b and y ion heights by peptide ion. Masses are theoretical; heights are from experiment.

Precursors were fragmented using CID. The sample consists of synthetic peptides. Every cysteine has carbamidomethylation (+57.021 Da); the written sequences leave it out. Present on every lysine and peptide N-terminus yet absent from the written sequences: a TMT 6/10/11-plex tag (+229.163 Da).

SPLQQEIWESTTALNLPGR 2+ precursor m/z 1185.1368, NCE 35
- 329.193;1 (y(3))
- 414.255;1 (b(2))
- 442.277;9 (y(4))
- 527.339;13 (b(3))
- 556.320;15 (y(5))
- 655.398;23 (b(4))
- 669.404;19 (y(6))
- 672.849;5 (y(12)^2)
- 740.441;16 (y(7))
- 783.456;26 (b(5))
- 841.489;21 (y(8))
- 912.499;76 (b(6))
- 942.537;18 (y(9))
- 1025.583;65 (b(7))
- 1027.039;24 (y(18)^2)
- 1029.569;77 (y(10))
- 1158.611;48 (y(11))
- 1211.662;22 (b(8))
- 1340.705;40 (b(9))
- 1344.691;100 (y(12))
- 1427.737;7 (b(10))
- 1457.775;48 (y(13))
- 1528.785;4 (b(11))
- 1586.817;31 (y(14))
- 1629.832;5 (b(12))
- 1700.869;6 (b(13))
- 1714.876;23 (y(15))
- 1813.953;8 (b(14))
- 1842.934;7 (y(16))
- 1927.996;11 (b(15))
- 1956.019;2 (y(17))

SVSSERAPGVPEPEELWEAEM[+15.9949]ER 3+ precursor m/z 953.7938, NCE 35
- 438.243;14 (b(6)^2)
- 473.761;14 (b(7)^2)
- 550.799;14 (b(9)^2)
- 600.333;29 (b(10)^2)
- 713.380;100 (b(12)^2)
- 717.814;14 (y(11)^2)
- 826.428;43 (b(14)^2)
- 875.478;14 (b(6))
- 890.949;29 (b(15)^2)
- 908.907;29 (y(15)^2)
- 1040.531;29 (b(17)^2)
- 1071.002;29 (y(18)^2)
- 1105.052;57 (b(18)^2)
- 1140.571;14 (b(19)^2)
- 1199.658;29 (b(10))
- 1205.092;14 (b(20)^2)
- 1222.555;14 (y(21)^2)
- 1343.131;57 (b(22)^2)
- 1434.621;29 (y(11))
- 1660.716;14 (y(13))

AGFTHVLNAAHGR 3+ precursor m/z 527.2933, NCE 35
- 175.119;4 (y(1))
- 232.140;3 (y(2))
- 301.207;1 (b(1))
- 313.162;2 (y(6)^2)
- 358.229;25 (b(2))
- 369.199;8 (y(3))
- 369.704;6 (y(7)^2)
- 372.206;100 (b(5)^2)
- 419.238;14 (y(8)^2)
- 421.740;43 (b(6)^2)
- 440.236;16 (y(4))
- 478.282;22 (b(7)^2)
- 487.768;7 (y(9)^2)
- 505.297;18 (b(3))
- 511.274;30 (y(5))
- 535.303;12 (b(8)^2)
- 538.291;1 (y(10)^2)
- 570.822;24 (b(9)^2)
- 606.345;34 (b(4))
- 625.316;43 (y(6))
- 640.336;2 (y(12)^2)
- 674.870;3 (b(11)^2)
- 703.381;6 (b(12)^2)
- 738.401;53 (y(7))
- 743.404;15 (b(5))
- 837.469;13 (y(8))
- 842.472;2 (b(6))

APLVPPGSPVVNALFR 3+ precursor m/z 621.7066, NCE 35
- 310.679;1 (y(5)^2)
- 322.187;3 (y(2))
- 435.271;2 (y(3))
- 458.274;15 (y(8)^2)
- 501.790;1 (y(9)^2)
- 506.309;3 (y(4))
- 511.344;2 (b(3))
- 578.827;4 (y(11)^2)
- 610.413;100 (b(4))
- 627.354;7 (y(12)^2)
- 676.888;2 (y(13)^2)
- 719.420;11 (y(6))
- 818.488;2 (y(7))
- 915.541;20 (y(8))
- 948.572;5 (b(8))
- 1002.573;2 (y(9))
- 1059.595;3 (y(10))
- 1156.647;5 (y(11))

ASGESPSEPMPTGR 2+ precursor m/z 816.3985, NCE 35
- 301.207;8 (b(1))
- 388.239;8 (b(2))
- 430.241;8 (y(4))
- 445.261;6 (b(3))
- 561.281;3 (y(5))
- 574.303;35 (b(4))
- 658.334;100 (y(6))
- 661.335;23 (b(5))
- 666.298;1 (y(13)^2)
- 758.388;3 (b(6))
- 787.377;3 (y(7))
- 845.420;11 (b(7))
- 874.409;3 (y(8))
- 971.461;23 (y(9))
- 974.463;74 (b(8))
- 1058.494;35 (y(10))
- 1071.516;3 (b(9))
- 1187.536;3 (y(11))
- 1202.556;21 (b(10))
- 1244.558;9 (y(12))
- 1331.590;13 (y(13))
- 1400.656;1 (b(12))
- 1457.678;4 (b(13))

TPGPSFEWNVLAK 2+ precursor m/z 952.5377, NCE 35
- 331.218;15 (b(1))
- 376.276;13 (y(1))
- 447.313;16 (y(2))
- 485.292;2 (b(3))
- 560.397;23 (y(3))
- 659.465;11 (y(4))
- 669.377;4 (b(5))
- 710.395;8 (y(10)^2)
- 738.906;2 (y(11)^2)
- 773.508;16 (y(5))
- 787.432;100 (y(12)^2)
- 816.445;10 (b(6))
- 945.488;3 (b(7))
- 959.588;19 (y(6))
- 1088.630;8 (y(7))
- 1131.567;2 (b(8))
- 1235.699;4 (y(8))
- 1245.610;4 (b(9))
- 1322.731;1 (y(9))
- 1344.679;9 (b(10))
- 1419.783;9 (y(10))
- 1457.763;9 (b(11))
- 1476.805;4 (y(11))
- 1528.800;9 (b(12))
- 1573.858;59 (y(12))

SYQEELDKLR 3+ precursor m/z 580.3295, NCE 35
- 175.119;9 (y(1))
- 288.203;4 (y(2))
- 317.202;4 (b(1))
- 323.234;100 (y(3)^2)
- 380.748;5 (y(4)^2)
- 437.290;73 (y(5)^2)
- 480.266;11 (b(2))
- 501.811;59 (y(6)^2)
- 566.332;8 (y(7)^2)
- 608.324;17 (b(3))
- 630.361;2 (y(8)^2)
- 645.461;6 (y(3))
- 711.893;18 (y(9)^2)
- 726.393;36 (b(8)^2)
- 737.367;40 (b(4))
- 760.488;4 (y(4))
- 782.935;69 (b(9)^2)
- 866.409;52 (b(5))
- 873.572;3 (y(5))
- 979.493;3 (b(6))
- 1002.615;3 (y(6))
- 1094.520;48 (b(7))

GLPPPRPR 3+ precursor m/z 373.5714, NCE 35
- 136.589;3 (y(2)^2)
- 175.119;49 (y(1))
- 214.640;5 (y(3)^2)
- 263.166;10 (y(4)^2)
- 272.172;28 (y(2))
- 287.192;23 (b(1))
- 311.693;16 (y(5)^2)
- 360.219;100 (y(6)^2)
- 400.276;98 (b(2))
- 416.761;31 (y(7)^2)
- 424.271;23 (b(6)^2)
- 428.273;21 (y(3))
- 472.798;34 (b(7)^2)
- 497.328;7 (b(3))
- 525.326;21 (y(4))
- 622.378;8 (y(5))
- 719.431;3 (y(6))

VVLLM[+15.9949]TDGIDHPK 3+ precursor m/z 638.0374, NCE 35
- 305.697;21 (y(3)^2)
- 363.211;5 (y(4)^2)
- 376.276;11 (y(1))
- 448.264;63 (y(6)^2)
- 473.328;100 (y(2))
- 505.777;5 (y(7)^2)
- 541.391;5 (b(3))
- 654.475;11 (b(4))
- 720.392;21 (b(11)^2)
- 725.414;11 (y(4))
- 792.437;11 (y(12)^2)
- 801.511;5 (b(5))
- 1017.585;21 (b(7))
- 1074.607;5 (b(8))
- 1187.691;5 (b(9))
- 1302.718;11 (b(10))

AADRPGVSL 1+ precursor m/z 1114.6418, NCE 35
- 372.244;3 (b(2))
- 472.277;3 (y(5))
- 487.271;32 (b(3))
- 628.378;100 (y(6))
- 643.372;27 (b(4))
- 743.405;3 (y(7))
- 797.447;3 (b(6))
- 814.442;3 (y(8))
- 896.515;8 (b(7))
- 983.547;16 (b(8))

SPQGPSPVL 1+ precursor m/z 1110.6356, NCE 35
- 317.202;1 (b(1))
- 328.223;2 (y(3))
- 512.308;3 (y(5))
- 542.314;21 (b(3))
- 569.329;11 (y(6))
- 599.335;18 (b(4))
- 696.388;2 (b(5))
- 697.388;2 (y(7))
- 783.420;35 (b(6))
- 794.441;100 (y(8))
- 880.473;3 (b(7))
- 979.541;73 (b(8))

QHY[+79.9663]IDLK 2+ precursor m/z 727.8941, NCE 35
- 358.229;21 (b(1))
- 359.239;5 (y(4)^2)
- 376.276;31 (y(1))
- 489.360;100 (y(2))
- 495.288;6 (b(2))
- 549.283;8 (y(6)^2)
- 604.387;10 (y(3))
- 717.471;7 (y(4))
- 738.317;4 (b(3))
- 851.401;8 (b(4))
- 960.500;10 (y(5))
- 966.428;88 (b(5))
- 1079.512;16 (b(6))
- 1097.559;21 (y(6))

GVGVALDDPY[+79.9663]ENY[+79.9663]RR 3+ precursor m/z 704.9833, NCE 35
- 344.650;3 (y(4)^2)
- 386.260;2 (b(2))
- 409.171;1 (y(5)^2)
- 443.282;2 (b(3))
- 530.686;19 (y(6)^2)
- 542.350;6 (b(4))
- 574.250;4 (y(3))
- 579.212;100 (y(7)^2)
- 613.387;10 (b(5))
- 636.726;18 (y(8)^2)
- 688.293;11 (y(4))
- 694.239;5 (y(9)^2)
- 726.471;4 (b(6))
- 750.781;3 (y(10)^2)
- 786.300;3 (y(11)^2)
- 817.335;3 (y(5))
- 835.834;1 (y(12)^2)
- 841.498;26 (b(7))
- 864.345;1 (y(13)^2)
- 956.525;62 (b(8))
- 969.916;4 (b(14)^2)
- 1060.365;2 (y(6))
- 1157.418;2 (y(7))
- 1296.607;1 (b(10))